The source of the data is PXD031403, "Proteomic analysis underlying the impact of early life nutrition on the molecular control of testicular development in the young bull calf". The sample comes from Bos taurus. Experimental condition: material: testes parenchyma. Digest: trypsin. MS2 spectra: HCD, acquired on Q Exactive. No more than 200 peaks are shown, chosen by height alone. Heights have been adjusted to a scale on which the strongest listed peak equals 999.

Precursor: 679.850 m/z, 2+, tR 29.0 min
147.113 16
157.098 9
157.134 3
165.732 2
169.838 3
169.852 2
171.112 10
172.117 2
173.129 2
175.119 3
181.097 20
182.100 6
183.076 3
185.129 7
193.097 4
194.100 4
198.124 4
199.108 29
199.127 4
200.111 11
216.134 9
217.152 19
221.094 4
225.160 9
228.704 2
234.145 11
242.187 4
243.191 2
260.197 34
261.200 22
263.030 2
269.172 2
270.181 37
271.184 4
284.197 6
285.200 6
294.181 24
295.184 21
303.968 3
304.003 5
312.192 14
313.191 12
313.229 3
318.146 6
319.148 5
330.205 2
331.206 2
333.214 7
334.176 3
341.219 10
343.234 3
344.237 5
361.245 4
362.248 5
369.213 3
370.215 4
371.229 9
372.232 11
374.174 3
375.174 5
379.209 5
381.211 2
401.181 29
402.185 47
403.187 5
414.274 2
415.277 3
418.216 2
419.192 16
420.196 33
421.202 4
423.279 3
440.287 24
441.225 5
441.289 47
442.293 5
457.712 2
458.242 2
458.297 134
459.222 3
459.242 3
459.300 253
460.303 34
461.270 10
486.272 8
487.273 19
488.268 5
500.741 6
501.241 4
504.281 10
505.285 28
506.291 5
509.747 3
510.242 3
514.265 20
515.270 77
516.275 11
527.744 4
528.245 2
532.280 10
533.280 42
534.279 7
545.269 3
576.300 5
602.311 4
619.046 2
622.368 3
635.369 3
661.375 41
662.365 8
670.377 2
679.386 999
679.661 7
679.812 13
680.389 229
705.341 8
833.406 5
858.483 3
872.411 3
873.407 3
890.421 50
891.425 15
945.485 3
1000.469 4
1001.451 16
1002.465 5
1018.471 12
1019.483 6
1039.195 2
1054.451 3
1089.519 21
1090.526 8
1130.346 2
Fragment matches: 147.113 = y1 | 157.098 = b2 | 216.134 = y2-H2O | 234.145 = y2 | 242.187 = a3 | 270.181 = b3 | 271.184 = b3 isotope | 333.214 = y3 | 341.219 = b4 | 461.270 = y5 | 500.741 = y10-H2O^2 | 501.241 = y10-H2O^2 isotope | 509.747 = y10^2 | 576.300 = y6 | 705.341 = y7 | 833.406 = y8 | 872.411 = y9-H2O | 890.421 = y9 | 891.425 = y9 isotope | 1000.469 = y10-H2O | 1001.451 = y10-NH3 | 1018.471 = y10 | 1019.483 = y10 isotope | 1089.519 = y11 | 1090.526 = y11 isotope
Ranking:
#1 GVLAQGQEDGAVSK, 0.99
Formula: C56H95N17O22; Explained intensity: 10%; Bonds covered: 11 of 13; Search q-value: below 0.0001; Protein match: Regulatory factor X5 (RFX5, E1BGG6); Protein's organism: Bos taurus; Observed mass: 1357.685 Da